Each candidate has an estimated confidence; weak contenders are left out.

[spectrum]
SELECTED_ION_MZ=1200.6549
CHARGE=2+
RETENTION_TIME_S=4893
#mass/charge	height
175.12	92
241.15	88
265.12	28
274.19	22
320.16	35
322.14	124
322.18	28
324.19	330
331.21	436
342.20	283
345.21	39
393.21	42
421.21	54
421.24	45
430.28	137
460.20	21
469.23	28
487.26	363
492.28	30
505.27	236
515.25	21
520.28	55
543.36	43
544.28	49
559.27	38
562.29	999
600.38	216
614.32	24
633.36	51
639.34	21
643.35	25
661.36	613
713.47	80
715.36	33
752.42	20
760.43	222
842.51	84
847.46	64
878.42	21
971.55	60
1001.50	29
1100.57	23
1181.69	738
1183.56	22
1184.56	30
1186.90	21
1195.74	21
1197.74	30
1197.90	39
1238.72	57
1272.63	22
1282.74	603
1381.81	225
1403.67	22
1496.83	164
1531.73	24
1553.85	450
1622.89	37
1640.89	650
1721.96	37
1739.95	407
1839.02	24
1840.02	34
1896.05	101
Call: (fo)-LVTYGVVSGDVTPIEEIGLVGVR
Posterior probability: 85%
Runners-up: nothing close
PTMs: formylation on the N-terminus
Share of listed intensity explained: 92%
Cleavages seen: 20 of 22
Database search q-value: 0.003
From protein: Allophycocyanin alpha chain (apcA, Q01951)
Location: 91-113
Peak assignments:
175.12,y(1)
241.15,b(2)
265.12,int(TY)
274.19,y(2)
320.16,int(YGV)
322.14,int(TYG)
324.19,b(3)-H2O
331.21,y(3)
342.20,b(3)
421.21,int(VTYG)
430.28,y(4)
469.23,int(PIEE)
487.26,b(4)-H2O
505.27,b(4)
543.36,y(5)
544.28,b(5)-H2O
562.29,b(5)
600.38,y(6)
633.36,y(12)-NH3++
639.34,int(PIEEIG)
643.35,b(6)-H2O
661.36,b(6)
713.47,y(7)
760.43,b(7)
842.51,y(8)
847.46,b(8)
971.55,y(9)
1001.50,b(10)-H2O
1100.57,b(11)-H2O
1181.69,y(11)
1282.74,y(12)
1381.81,y(13)
1496.83,y(14)
1553.85,y(15)
1622.89,y(16)-H2O
1640.89,y(16)
1721.96,y(17)-H2O
1739.95,y(17)
1839.02,y(18)
1840.02,y(18) isotope
1896.05,y(19)

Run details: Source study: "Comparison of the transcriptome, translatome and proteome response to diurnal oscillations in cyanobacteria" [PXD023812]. Sampled organism(s): Synechocystis sp. PCC 6803 substr. GT-I. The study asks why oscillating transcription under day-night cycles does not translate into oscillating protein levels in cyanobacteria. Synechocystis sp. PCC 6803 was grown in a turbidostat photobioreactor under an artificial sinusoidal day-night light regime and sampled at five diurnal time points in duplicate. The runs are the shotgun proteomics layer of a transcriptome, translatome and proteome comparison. The sample: strain: PCC 6803 substrain GT-I; material: cells; medium: BG-11; setting: turbidostat photobioreactor, artificial day-night light regime, 7% CO2. The digesting enzyme was trypsin. Tandem mass spectra were obtained on Q Exactive HF by means of HCD fragmentation.